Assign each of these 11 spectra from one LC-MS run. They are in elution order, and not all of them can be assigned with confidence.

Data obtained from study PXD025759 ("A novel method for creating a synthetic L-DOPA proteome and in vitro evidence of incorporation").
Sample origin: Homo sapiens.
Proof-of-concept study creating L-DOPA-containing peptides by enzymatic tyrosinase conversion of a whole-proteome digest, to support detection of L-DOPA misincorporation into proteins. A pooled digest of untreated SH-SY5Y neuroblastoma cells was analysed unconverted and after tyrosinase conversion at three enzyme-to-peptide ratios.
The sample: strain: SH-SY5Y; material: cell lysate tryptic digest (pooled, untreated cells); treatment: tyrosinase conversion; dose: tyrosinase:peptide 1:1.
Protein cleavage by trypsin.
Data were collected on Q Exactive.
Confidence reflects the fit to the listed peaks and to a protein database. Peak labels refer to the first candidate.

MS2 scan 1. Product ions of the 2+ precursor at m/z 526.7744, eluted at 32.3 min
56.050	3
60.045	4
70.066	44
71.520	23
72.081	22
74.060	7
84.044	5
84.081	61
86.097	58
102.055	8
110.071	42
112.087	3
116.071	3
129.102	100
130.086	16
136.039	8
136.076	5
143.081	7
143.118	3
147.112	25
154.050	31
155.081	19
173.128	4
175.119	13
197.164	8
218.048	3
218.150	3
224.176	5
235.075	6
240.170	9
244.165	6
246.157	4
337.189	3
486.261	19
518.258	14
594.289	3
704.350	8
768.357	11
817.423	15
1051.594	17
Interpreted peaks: none made
Best match: unknown

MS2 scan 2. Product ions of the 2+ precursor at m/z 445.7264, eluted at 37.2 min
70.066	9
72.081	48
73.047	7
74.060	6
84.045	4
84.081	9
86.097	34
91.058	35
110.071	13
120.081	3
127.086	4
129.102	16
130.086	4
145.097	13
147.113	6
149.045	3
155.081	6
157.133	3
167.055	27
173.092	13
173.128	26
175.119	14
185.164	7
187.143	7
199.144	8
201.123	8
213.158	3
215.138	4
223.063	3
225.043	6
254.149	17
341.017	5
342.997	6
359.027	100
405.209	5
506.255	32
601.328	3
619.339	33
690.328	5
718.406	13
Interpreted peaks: none made
Best match: no reliable match

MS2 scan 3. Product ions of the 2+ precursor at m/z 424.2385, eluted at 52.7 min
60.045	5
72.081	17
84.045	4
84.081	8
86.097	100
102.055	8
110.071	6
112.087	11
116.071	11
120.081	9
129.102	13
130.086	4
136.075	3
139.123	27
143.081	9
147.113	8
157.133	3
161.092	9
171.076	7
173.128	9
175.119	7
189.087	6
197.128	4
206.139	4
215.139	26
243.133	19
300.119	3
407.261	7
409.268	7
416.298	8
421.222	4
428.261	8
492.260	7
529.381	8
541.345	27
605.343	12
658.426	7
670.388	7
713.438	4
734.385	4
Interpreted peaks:
* 175.119 = y1
* 421.222 = y3
* 492.260 = y4
* 605.343 = y5
* 734.385 = y6
* 243.133 = b2
* 428.261 = y4-CH4SO
* 541.345 = y5-CH4SO
* 670.388 = y6-CH4SO
* 215.139 = a2
* 72.081 = imm. V
* 84.045 = imm. E-H2O
* 86.097 = imm. L/I
* 102.055 = imm. E
* 112.087 = imm. R-NH3
Best match: IELAVM(+15.99)R (confidence 0.85)
Formula: C36H66N10O11S
Error: -1.0 ppm

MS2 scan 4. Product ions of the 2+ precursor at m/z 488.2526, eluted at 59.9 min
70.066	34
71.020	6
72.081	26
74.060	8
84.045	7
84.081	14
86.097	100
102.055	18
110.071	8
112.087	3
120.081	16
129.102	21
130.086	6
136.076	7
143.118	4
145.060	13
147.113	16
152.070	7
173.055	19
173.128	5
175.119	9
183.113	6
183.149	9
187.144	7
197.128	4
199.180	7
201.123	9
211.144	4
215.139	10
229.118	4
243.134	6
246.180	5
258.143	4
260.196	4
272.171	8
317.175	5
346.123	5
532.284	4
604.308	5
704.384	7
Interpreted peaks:
* 147.113 = y1
* 246.180 = y2
* 704.384 = y6
* 173.055 = b1
* 129.102 = y1-H2O
* 130.086 = y1-NH3
* 145.060 = a1
* 173.128 = VT-CO internal
* 183.113 = VT-H2O internal
* 201.123 = VT internal
* 215.139 = EI-CO internal
* 243.134 = EI internal
* 346.123 = TDE internal
* 72.081 = imm. V
* 74.060 = imm. T
* 84.045 = imm. E-H2O
* 84.081 = imm. K-NH3
* 86.097 = imm. L/I
* 102.055 = imm. E
Best match: (+43.01)-EVTDEIVK (confidence 0.60)

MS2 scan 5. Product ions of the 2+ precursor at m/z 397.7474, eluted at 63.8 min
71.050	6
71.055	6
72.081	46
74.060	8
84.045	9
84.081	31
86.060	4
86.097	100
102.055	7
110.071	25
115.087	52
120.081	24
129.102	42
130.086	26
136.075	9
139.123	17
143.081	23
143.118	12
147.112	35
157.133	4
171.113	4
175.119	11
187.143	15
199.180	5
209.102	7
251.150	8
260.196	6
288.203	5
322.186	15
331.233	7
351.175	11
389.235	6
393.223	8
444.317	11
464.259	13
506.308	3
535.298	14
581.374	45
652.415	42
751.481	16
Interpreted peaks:
* 147.112 = y1
* 260.196 = y2
* 331.233 = y3
* 444.317 = y4
* 581.374 = y5
* 652.415 = y6
* 143.081 = b1
* 351.175 = b3
* 464.259 = b4
* 535.298 = b5
* 129.102 = y1-H2O
* 130.086 = y1-NH3
* 115.087 = a1
* 389.235 = parent-NH3++
* 209.102 = AH internal
* 251.150 = HL internal
* 322.186 = AHL internal
* 393.223 = AHLA internal
* 72.081 = imm. V
* 84.081 = imm. K-NH3
* 86.097 = imm. L/I
* 110.071 = imm. H
Best match: (+43.01)-VAHLALK (confidence 0.85)
Formula: C36H63N11O9
Error: -1.0 ppm

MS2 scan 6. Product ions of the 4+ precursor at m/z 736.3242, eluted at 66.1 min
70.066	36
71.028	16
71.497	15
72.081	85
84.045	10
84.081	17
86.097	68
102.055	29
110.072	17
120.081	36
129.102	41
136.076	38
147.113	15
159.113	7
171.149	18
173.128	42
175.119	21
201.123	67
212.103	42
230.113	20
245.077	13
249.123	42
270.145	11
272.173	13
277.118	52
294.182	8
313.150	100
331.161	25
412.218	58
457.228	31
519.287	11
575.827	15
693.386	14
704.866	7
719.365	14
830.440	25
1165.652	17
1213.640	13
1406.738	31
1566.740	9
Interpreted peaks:
* 175.119 = y1
* 1566.740 = y14
* 230.113 = b2
* 331.161 = b3
* 212.103 = b2-H2O
* 313.150 = b3-H2O
* 412.218 = b4-H2O
* 457.228 = DDLL internal
* 72.081 = imm. V
* 84.045 = imm. E-H2O
* 86.097 = imm. L/I
* 102.055 = imm. E
* 110.072 = imm. H
Best match: (+43.01)-SVTVVEDDEDEDGDDLLHHHHVSGSR (confidence 0.40)

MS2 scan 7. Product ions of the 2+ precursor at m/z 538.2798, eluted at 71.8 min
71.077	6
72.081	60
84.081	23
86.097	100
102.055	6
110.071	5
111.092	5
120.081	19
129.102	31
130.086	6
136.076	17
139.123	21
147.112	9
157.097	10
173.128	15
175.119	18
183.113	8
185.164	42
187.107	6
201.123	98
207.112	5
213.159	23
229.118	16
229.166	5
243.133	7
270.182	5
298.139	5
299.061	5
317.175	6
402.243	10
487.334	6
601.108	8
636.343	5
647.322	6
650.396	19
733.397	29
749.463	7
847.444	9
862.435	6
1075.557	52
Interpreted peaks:
* 147.112 = y1
* 647.322 = y5
* 847.444 = y7
* 229.118 = b2
* 129.102 = y1-H2O
* 130.086 = y1-NH3
* 298.139 = b3-H2O
* 201.123 = a2
* 1075.557 = parent
* 84.081 = imm. K-NH3
* 86.097 = imm. L/I
* 102.055 = imm. E
Best match: DLSLEEIQ(+0.98)K (confidence 0.50)

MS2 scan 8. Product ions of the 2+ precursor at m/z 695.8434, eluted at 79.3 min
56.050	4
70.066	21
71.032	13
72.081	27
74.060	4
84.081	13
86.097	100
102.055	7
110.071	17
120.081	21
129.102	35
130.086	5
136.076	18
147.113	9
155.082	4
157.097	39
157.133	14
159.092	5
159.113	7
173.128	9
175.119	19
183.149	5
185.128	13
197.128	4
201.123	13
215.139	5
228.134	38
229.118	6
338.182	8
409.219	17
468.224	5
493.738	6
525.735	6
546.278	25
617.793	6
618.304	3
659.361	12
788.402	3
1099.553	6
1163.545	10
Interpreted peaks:
* 175.119 = y1
* 338.182 = y2
* 409.219 = y3
* 546.278 = y4
* 659.361 = y5
* 788.402 = y6
* 468.224 = y7++
* 525.735 = y8++
* 1163.545 = y9
* 617.793 = y10++
* 157.097 = b1
* 228.134 = b2
* 493.738 = y8-CH4SO++
* 1099.553 = y9-CH4SO
* 129.102 = a1
* 157.133 = AL-CO internal
* 185.128 = AL internal
* 201.123 = LD-CO internal
* 229.118 = LD internal
* 86.097 = imm. L/I
* 102.055 = imm. E
* 110.071 = imm. H
* 136.076 = imm. Y
Best match: (+43.01)-LALDM(+15.99)EIHAYR (confidence 0.90)
Formula: C60H95N17O19S
Error: +0.8 ppm

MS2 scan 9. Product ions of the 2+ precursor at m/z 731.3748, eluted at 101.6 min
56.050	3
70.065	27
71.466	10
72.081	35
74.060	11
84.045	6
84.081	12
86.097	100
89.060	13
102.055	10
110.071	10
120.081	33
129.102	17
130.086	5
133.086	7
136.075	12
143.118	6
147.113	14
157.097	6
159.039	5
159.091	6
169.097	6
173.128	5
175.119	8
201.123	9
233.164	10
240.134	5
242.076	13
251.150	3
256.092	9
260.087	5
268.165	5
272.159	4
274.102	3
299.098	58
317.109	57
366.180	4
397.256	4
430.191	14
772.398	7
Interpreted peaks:
* 147.113 = y1
* 397.256 = y3
* 772.398 = y6
* 159.039 = b1
* 260.087 = b2
* 317.109 = b3
* 430.191 = b4
* 129.102 = y1-H2O
* 130.086 = y1-NH3
* 242.076 = b2-H2O
* 299.098 = b3-H2O
* 251.150 = HL internal
* 272.159 = TGI internal
* 74.060 = imm. T
* 84.081 = imm. K-NH3
* 86.097 = imm. L/I
* 110.071 = imm. H
* 120.081 = imm. F
Best match: (+43.01)-DTGIFLDLM(+15.99)HLK (confidence 0.90)
Formula: C65H104N16O20S
Error: +1.2 ppm

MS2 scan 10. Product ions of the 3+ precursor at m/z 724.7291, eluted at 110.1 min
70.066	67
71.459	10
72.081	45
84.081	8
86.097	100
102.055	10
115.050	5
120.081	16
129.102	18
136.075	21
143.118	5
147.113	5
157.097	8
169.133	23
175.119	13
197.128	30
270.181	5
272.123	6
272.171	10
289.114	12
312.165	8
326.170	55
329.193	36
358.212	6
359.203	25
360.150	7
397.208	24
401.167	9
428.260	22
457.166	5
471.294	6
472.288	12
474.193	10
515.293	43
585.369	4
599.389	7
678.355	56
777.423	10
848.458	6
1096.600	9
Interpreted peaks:
* 175.119 = y1
* 329.193 = y3
* 428.260 = y4
* 515.293 = y5
* 678.355 = y6
* 777.423 = y7
* 848.458 = y8
* 272.123 = b2
* 401.167 = b3
* 1096.600 = b9
* 312.165 = y3-NH3
* 169.133 = PV-CO internal
* 197.128 = PV internal
* 326.170 = PVE internal
* 358.212 = PFL internal
* 397.208 = PVEA internal
* 471.294 = PFLL internal
* 70.066 = imm. P
* 72.081 = imm. V
* 84.081 = imm. K-NH3
* 86.097 = imm. L/I
* 102.055 = imm. E
* 120.081 = imm. F
* 136.075 = imm. Y
Best match: (+43.01)-DLEKPFLLPVEAVYSVPGR (confidence 0.85)
Formula: C101H158N24O29
Error: +1.3 ppm

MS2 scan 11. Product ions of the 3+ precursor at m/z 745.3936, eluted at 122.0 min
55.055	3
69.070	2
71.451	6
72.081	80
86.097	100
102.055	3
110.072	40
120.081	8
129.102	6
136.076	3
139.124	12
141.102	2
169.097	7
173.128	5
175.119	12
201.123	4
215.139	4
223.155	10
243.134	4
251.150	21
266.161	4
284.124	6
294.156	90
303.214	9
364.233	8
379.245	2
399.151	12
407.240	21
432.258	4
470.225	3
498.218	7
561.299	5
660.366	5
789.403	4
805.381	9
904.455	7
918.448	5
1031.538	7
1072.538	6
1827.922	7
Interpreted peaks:
* 175.119 = y1
* 303.214 = y2
* 432.258 = y3
* 561.299 = y4
* 660.366 = y5
* 789.403 = y6
* 918.448 = y7
* 1031.538 = y8
* 1827.922 = y16
* 294.156 = b2
* 407.240 = b3
* 805.381 = b7
* 904.455 = b8
* 1072.538 = b10-H2O
* 129.102 = a1
* 266.161 = a2
* 379.245 = a3
* 141.102 = PA-CO internal
* 169.097 = PA internal
* 173.128 = SI-CO internal
* 201.123 = SI internal
* 215.139 = IE-CO internal
* 223.155 = HL-CO internal
* 243.134 = IE internal
* 251.150 = HL internal
* 284.124 = PAD internal
* 399.151 = PADD internal
* 498.218 = PADDV internal
* 72.081 = imm. V
* 86.097 = imm. L/I
* 102.055 = imm. E
* 110.072 = imm. H
Best match: (+43.01)-LHLPADDVVSIIEEVEEKR (confidence 0.85)
Formula: C97H160N26O34
Error: -0.0 ppm